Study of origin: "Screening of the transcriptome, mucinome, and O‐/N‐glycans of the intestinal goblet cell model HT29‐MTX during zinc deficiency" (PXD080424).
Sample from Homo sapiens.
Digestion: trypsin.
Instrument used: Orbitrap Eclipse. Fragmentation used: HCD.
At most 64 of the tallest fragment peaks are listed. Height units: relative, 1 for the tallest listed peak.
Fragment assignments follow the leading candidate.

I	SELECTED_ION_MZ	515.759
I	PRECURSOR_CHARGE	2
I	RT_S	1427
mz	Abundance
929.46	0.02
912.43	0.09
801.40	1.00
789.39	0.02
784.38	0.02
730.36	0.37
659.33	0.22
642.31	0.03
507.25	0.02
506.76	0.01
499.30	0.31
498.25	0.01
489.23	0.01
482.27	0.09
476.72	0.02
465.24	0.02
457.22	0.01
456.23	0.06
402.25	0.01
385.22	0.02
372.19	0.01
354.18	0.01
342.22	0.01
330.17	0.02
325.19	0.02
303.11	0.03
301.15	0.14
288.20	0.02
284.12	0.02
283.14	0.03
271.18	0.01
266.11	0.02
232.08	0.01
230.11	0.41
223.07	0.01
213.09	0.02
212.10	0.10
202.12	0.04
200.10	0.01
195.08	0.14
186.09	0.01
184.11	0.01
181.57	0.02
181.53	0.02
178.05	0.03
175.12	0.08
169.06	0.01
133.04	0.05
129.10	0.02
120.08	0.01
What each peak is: 175.12 [y1 +R], 288.20 [y2 +I], 402.25 [y3 +N], 499.30 [y4 +P], 659.33 [y5 +C(cam)], 330.17 [y5++], 730.36 [y6 +A], 801.40 [y7 +A], 929.46 [y8 +Q], 230.11 [b2 +TQ], 301.15 [b3 +A], 372.19 [b4 +A], 271.18 [y2-NH3], 385.22 [y3-NH3], 482.27 [y4-NH3], 642.31 [y5-NH3], 784.38 [y7-NH3], 912.43 [y8-NH3], 212.10 [b2-H2O], 213.09 [b2-NH3], 283.14 [b3-H2O], 284.12 [b3-NH3], 354.18 [b4-H2O], 202.12 [a2], 506.76 [precursor-H2O++], 507.25 [precursor-NH3++], 200.10 [int(QA)], 232.08 [int(AC(cam))], 303.11 [int(AAC(cam))], 325.19 [int(PNI)], 133.04 [imm C(cam)]
Peptide call: TQAAC(cam)PNIR (99%)
PTMs: carbamidomethylation on C5; Intensity explained: 87%; Bond coverage: 8 of 8; Source protein: Mucin-5AC (MUC5AC, P98088); Residues: 602-610; Protein's organism: Homo sapiens; Precursor neutral mass: 1029.503 Da